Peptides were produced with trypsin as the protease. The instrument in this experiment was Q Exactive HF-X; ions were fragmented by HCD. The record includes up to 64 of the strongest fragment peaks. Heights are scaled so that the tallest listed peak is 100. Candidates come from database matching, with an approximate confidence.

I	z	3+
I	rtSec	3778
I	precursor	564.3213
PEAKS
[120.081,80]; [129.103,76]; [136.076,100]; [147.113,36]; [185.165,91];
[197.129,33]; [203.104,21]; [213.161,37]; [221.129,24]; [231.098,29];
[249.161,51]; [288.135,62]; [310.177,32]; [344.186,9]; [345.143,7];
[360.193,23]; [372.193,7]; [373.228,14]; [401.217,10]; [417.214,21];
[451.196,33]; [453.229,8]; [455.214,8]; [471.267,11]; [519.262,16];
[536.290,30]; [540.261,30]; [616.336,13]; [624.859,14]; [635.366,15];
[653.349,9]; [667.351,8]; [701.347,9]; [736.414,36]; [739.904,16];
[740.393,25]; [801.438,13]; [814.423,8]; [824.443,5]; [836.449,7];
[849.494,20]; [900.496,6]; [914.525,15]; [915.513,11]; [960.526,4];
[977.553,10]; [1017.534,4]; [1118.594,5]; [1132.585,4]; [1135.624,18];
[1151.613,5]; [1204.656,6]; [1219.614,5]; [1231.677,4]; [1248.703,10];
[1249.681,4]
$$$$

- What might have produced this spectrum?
  VLTELGTQITNAFRK
Confidence: 0.99

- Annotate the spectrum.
  a2 185.165, F immonium 120.081, y1-H2O 129.103, b2 213.161, y6 736.414, y1 147.113, y6-NH3^2+ 360.193, y7 849.494, y10 1135.624, y13^2+ 739.904, y5 635.366, y11^2+ 624.859, y11 1248.703, y8 977.553, y10-NH3 1118.594, b8-H2O 824.443, y8-NH3 960.526, y11-NH3 1231.677

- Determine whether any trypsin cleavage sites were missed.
  After R14; 1 in total.